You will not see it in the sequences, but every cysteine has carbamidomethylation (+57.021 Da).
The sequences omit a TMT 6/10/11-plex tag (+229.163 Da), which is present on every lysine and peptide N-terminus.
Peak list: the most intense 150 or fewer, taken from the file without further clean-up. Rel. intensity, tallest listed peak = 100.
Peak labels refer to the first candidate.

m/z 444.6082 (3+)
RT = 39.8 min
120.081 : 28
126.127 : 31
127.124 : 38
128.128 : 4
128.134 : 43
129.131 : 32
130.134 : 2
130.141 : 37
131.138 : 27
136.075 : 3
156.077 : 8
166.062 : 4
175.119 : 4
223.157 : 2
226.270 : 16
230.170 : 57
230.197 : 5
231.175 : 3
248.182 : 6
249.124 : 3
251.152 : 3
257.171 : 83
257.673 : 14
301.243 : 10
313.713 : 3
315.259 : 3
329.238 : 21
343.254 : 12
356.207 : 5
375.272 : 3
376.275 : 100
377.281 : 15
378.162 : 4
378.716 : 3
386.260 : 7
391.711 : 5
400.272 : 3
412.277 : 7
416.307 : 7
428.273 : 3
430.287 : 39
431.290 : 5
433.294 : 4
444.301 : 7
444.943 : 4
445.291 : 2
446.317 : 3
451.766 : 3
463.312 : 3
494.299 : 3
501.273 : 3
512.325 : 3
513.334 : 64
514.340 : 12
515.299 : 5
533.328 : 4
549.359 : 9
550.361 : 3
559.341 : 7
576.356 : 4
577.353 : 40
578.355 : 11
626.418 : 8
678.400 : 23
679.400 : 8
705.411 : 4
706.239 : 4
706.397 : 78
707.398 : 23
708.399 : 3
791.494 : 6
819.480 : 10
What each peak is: y1 +K 376.28 | y2 +H 513.33 | y2++ 257.17 | y3 +I 626.42 | y3++ 313.71 | y5++ +FE 451.77 | b1 +V 329.24 | b2 +T 430.29 | b3 +F 577.35 | b4 +E 706.40 | b5 +I 819.48 | b2-H2O 412.28 | b3-H2O 559.34 | a1 301.24 | a3 549.36 | a4 678.40 | internal-IH-CO 223.16 | internal-TF 249.12 | internal-IH 251.15 | internal-TFE 378.16 | imm F 120.08 | whole tag 230.17 | reporter ion 126.13 | reporter ion 127.12 | reporter ion 128.13 | reporter ion 128.13 | reporter ion 129.13 | reporter ion 130.13 | reporter ion 130.14 | reporter ion 131.14 | whole tag isotope 231.18 | y2++ isotope 257.67 | y1 isotope 377.28 | b2 isotope 431.29 | y2 isotope 514.34 | a3 isotope 550.36 | b3 isotope 578.36 | a4 isotope 679.40 | b4 isotope 707.40 | b4 2nd isotope 708.40
Peptide call: VTFEIHK
Certainty: confident, 99%
Modifications: only the fixed ones | Formula: C57[13C]8H104N12[15N]2O15 | Monoisotopic mass: 1330.8015 Da | Error: +1.0 ppm | Intensity explained: 85% | Bonds covered: 6 of 6

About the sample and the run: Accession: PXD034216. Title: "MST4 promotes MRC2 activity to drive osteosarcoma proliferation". Organism of origin: Homo sapiens. Sample conditions: strain: SaOS-2; material: osteosarcoma cells; tmt mix: MST4 overexpression and empty vector control, three replicates each. Proteins were digested with trypsin. Instrument = Orbitrap Fusion; fragmentation = HCD.